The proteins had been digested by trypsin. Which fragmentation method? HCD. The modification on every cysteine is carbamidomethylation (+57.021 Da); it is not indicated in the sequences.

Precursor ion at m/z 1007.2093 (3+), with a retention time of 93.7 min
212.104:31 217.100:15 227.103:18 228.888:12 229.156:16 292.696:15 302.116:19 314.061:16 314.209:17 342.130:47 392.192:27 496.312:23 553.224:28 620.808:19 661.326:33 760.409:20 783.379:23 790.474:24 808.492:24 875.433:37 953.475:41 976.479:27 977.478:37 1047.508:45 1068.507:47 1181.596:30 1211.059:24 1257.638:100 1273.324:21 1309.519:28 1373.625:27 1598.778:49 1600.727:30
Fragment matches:
- 1257.638: y(11)
- 1598.778: y(14)
- 342.130: int. PED
- 1047.508: y(9)
- 875.433: y(7)
- 661.326: y(5)
- 212.104: int. PN
- 553.224: int. PNPED
- 976.479: y(8)
- 808.492: b(8)-H2O
- 496.312: b(5)-H2O
- 760.409: y(6)
- 620.808: y(11)-NH3²⁺
- 227.103: int. PE
- 314.209: b(3)
Candidates, best first:
1. TVLLSIQALLSAPNPEDPLATDVAEQWK	90%
Modified residues: none
Chemical formula: C136H219N33O44
Calculated monoisotopic mass: 3018.5914 Da
Mass error: +4.9 ppm
Matched intensity: 54%
Bonds covered: 8 of 27
Measured neutral mass: 3018.606 Da
Order not shown by the fragments: T1-L3, L4-N14, P15-D17, P18-L19, A24-K28